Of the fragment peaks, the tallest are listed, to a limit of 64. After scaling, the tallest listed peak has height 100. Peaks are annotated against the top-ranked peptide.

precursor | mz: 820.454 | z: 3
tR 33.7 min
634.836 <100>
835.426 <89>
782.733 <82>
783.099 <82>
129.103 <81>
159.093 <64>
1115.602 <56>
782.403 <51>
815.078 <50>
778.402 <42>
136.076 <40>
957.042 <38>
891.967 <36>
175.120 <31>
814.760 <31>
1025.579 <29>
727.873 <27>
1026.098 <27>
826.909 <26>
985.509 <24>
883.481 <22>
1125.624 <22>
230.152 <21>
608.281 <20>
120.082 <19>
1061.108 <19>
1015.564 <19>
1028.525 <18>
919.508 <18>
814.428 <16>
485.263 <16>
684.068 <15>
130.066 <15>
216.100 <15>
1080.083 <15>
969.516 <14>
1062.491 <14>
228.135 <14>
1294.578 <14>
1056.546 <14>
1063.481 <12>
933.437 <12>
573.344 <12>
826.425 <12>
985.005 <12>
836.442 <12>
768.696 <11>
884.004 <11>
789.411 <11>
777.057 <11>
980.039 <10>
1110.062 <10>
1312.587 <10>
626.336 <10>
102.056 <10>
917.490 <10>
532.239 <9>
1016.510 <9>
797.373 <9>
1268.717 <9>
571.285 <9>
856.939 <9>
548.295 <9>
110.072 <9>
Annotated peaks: y9 at 919.508 | y18++ at 980.039 | y19++ at 1015.564 | y20++ at 1080.083 | y21++ at 1115.602 | b2 at 230.152 | b17++ at 891.967 | y1-H2O at 129.103 | b20-NH3++ at 1056.546 | Imm-E at 102.056 | Imm-F at 120.082
Peptide call: TKAEAEQIIAELN(+0.98)KGANFAQLAK
Confidence in the match: low
Other possibilities: TKAEAEQ(+0.98)IIAELNKGANFAQLAK (very low)

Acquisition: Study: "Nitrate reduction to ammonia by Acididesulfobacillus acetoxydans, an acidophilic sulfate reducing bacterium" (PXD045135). Origin (species): Acididesulfobacillus acetoxydans. Experimental condition: strain: DSM 29876; material: cells; medium: anoxic basal medium with glycerol and yeast extract; time: mid-exponential phase; treatment: nitrate as electron acceptor (20 mM nitrate). For digestion, trypsin was used. For these measurements the instrument was Orbitrap Exploris 480 and fragmentation was done by HCD.